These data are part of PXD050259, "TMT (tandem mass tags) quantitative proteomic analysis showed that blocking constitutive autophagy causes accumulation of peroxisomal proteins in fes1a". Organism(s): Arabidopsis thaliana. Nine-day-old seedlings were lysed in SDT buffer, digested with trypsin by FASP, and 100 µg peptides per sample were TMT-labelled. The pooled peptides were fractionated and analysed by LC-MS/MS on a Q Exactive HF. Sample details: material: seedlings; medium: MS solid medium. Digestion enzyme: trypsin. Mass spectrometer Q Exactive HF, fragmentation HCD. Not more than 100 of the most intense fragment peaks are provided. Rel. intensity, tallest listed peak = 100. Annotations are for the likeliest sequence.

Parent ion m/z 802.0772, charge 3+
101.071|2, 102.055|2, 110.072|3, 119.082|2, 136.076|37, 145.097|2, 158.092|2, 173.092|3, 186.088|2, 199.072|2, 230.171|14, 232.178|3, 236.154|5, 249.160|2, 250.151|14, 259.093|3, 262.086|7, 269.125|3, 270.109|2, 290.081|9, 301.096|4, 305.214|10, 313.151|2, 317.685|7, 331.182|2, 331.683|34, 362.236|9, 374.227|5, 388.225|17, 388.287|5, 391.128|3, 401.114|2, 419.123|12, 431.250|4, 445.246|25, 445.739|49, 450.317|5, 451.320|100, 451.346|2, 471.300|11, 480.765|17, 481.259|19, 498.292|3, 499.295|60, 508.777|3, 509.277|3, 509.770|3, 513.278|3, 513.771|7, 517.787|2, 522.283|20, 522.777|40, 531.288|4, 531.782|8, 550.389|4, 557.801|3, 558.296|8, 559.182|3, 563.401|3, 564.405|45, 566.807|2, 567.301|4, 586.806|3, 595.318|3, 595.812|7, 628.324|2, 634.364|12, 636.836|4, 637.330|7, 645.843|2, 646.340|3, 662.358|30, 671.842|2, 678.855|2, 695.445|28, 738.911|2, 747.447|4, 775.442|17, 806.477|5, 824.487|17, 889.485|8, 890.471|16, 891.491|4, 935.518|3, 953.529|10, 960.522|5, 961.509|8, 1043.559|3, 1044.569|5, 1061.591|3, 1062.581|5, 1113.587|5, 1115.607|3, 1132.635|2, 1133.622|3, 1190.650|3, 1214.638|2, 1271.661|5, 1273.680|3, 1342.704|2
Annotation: 102.055 E immonium, 110.072 H immonium, 136.076 Y immonium, 145.097 internal-AT-CO, 173.092 internal-AT, 250.151 b2++, 259.093 internal-EE, 262.086 internal-TC(+57.02), 290.081 internal-C(+57.02)E, 305.214 cleaved tag, 331.683 b3++, 362.236 b1, 388.225 b4++, 391.128 internal-TC(+57.02)E, 401.114 internal-C(+57.02)EE-H2O, 419.123 internal-C(+57.02)EE, 445.739 b5++, 451.320 y1, 471.300 a2, 481.259 b6++, 499.295 b2, 522.777 b7-H2O++, 531.782 b7++, 558.296 b8-H2O++, 564.405 y2, 567.301 b8++, 586.806 b9-H2O++, 595.812 b9++, 634.364 a3, 637.330 b10-H2O++, 646.340 b10++, 662.358 b3, 671.842 y9++, 695.445 y3, 747.447 a4, 775.442 b4, 806.477 y4-H2O, 824.487 y4, 890.471 b5, 935.518 y5-H2O, 953.529 y5, 961.509 b6
Peptide candidates:
1) (+304.21)-GHYLN(+0.98)ATAGTC(+57.02)EEMIK(+304.21) [35%]
2) (+304.21)-GHYLN(+0.98)ATAGTC(+57.02)EEMLK(+304.21) [35%]
3) (+304.21)-GHYLNATAGTC(+57.02)EEMIK(+304.21) at M+1 [25%]
Measured neutral mass: 2403.210 Da